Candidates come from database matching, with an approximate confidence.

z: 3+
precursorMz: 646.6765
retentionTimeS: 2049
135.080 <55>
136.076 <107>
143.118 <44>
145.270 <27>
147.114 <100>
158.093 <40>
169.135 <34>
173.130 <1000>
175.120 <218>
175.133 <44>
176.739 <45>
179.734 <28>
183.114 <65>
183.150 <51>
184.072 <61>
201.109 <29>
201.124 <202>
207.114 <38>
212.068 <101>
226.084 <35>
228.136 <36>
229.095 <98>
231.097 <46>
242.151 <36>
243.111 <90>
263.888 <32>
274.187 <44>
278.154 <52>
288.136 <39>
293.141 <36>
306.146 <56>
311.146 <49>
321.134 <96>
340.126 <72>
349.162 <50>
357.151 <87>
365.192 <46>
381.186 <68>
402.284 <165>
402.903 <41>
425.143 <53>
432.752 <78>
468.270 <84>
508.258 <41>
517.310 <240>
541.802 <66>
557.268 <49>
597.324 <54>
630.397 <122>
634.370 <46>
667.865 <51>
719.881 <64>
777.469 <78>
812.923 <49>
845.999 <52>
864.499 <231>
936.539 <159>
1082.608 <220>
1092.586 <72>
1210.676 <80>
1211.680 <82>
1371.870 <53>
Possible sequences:
* EIGSLNNQFASFIDKVR | very strong, 99%
Formula: C86H136N24O27; Monoisotopic mass: 1937.0007 Da; Intensity explained: 37%; Bond coverage: 11 of 16; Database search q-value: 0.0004; Measured neutral mass: 1937.008 Da
Peak labels: y1-NH3 at 158.093 | y1 at 175.120 | y2 at 274.187 | int FAS-H2O at 288.136 | int FAS at 306.146 | int NNQ at 357.151 | y3 at 402.284 | y7++ at 432.752 | y8++ at 468.270 | y4 at 517.310 | y9++ at 541.802 | y10-NH3++ at 597.324 | y5 at 630.397 | y12++ at 719.881 | y6 at 777.469 | y7 at 864.499 | y9 at 1082.608 | y10 at 1210.676 | y10 iso1 at 1211.680

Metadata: Species: Mus musculus. Anti-ORF1p antibody on Dynabeads M-270 Epoxy, testis extracts; beads dissolved in SDS/DTT, in-solution trypsin digestion, desalting; nanoLC (UltiMate 3000, PicoFrit C18, 3-36% acetonitrile) on Q Exactive; Proteome Discoverer SEQUEST, PSM counts. The enzyme used for digestion was trypsin. These are HCD spectra acquired on Q Exactive.